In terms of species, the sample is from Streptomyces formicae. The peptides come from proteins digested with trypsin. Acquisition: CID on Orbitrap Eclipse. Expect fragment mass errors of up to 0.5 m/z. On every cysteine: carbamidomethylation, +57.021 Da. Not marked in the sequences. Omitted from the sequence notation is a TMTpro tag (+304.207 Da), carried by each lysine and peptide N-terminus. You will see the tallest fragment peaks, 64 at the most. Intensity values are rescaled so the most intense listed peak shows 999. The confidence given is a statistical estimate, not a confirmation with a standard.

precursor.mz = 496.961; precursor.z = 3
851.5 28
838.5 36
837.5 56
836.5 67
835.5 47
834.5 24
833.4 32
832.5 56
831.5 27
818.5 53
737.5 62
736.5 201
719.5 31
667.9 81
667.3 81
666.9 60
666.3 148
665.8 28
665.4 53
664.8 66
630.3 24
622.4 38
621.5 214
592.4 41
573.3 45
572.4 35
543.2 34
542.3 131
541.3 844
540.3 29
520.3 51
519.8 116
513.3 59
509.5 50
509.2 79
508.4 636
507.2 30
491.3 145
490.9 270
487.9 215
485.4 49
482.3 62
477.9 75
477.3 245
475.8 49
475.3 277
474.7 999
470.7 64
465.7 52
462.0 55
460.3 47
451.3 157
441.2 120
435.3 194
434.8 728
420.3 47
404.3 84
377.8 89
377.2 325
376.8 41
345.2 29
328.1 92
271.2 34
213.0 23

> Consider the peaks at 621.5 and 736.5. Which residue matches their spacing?
The difference is 115.0, which corresponds to aspartate (D), residue mass 115.0.

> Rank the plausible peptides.
VHPDDLGK
Estimated confidence: 0.99

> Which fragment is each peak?
- 451.3: y1 +K
- 508.4: y2 +G
- 621.5: y3 +L
- 736.5: y4 +D
- 851.5: y5 +D
- 474.7: y6 2+ +P
- 404.3: b1 +V
- 541.3: b2 +H
- 377.2: b4 2+ +PD
- 434.8: b5 2+ +D
- 519.8: b7 2+ +LG
- 513.3: a2
- 542.3: b2 isotope
- 622.4: y3 isotope
- 737.5: y4 isotope

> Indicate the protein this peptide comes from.
RNA-binding protein KhpA (khpA, A0A291QH37), residues 37 to 44.